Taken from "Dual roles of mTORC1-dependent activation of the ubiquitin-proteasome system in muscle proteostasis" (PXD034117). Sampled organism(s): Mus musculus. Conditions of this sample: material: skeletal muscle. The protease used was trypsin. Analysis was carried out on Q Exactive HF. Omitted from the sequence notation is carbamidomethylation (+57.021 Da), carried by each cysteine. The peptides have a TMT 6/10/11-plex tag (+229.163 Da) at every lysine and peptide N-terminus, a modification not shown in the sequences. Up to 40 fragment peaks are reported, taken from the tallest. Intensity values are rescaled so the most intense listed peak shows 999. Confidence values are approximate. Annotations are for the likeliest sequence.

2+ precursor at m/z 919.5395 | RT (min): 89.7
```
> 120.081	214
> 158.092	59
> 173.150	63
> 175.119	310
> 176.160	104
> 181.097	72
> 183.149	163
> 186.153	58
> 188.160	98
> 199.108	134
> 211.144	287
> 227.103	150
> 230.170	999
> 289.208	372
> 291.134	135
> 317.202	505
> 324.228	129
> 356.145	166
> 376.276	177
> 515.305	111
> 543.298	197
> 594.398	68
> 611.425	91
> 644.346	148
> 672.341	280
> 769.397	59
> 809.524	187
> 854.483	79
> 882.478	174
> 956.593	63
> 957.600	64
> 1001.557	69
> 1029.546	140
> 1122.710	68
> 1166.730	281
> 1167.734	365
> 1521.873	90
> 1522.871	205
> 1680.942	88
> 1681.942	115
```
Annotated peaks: {"immonium F": 120.08, "y1-NH3": 158.09, "y1": 175.12, "int PT-H2O": 181.10, "int PL-CO": 183.15, "int PT": 199.11, "int PL": 211.14, "int PE": 227.10, "tag ion": 230.17, "a1": 289.21, "b1": 317.20, "int PLL": 324.23, "int PEE": 356.15, "a3": 515.31, "b3": 543.30, "y5-NH3": 594.40, "y5": 611.43, "a4": 644.35, "b4": 672.34, "b5": 769.40, "y7": 809.52, "a6": 854.48, "b6": 882.48, "y8": 956.59, "y8 isotope": 957.60, "a7": 1001.56, "b7": 1029.55, "y10": 1166.73, "y10 isotope": 1167.73, "y13": 1521.87}
Candidate sequences:
#1 SPEEPLFPTPLLLR, secure
Mods: only the fixed ones
Chemical formula: C84[13C]4H141N18[15N]O23
Theoretical neutral mass: 1837.0552 Da
Backbone bonds with an ion: 8 of 13
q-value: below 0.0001
Protein match: [F-actin]-monooxygenase MICAL3 (Mical3, Q8CJ19)
Residues: 1187-1200
Taxon: Mus musculus
Observed mass: 1837.064 Da
Order not fixed by the main ion series: P2-E3, P8-T9, P10-L13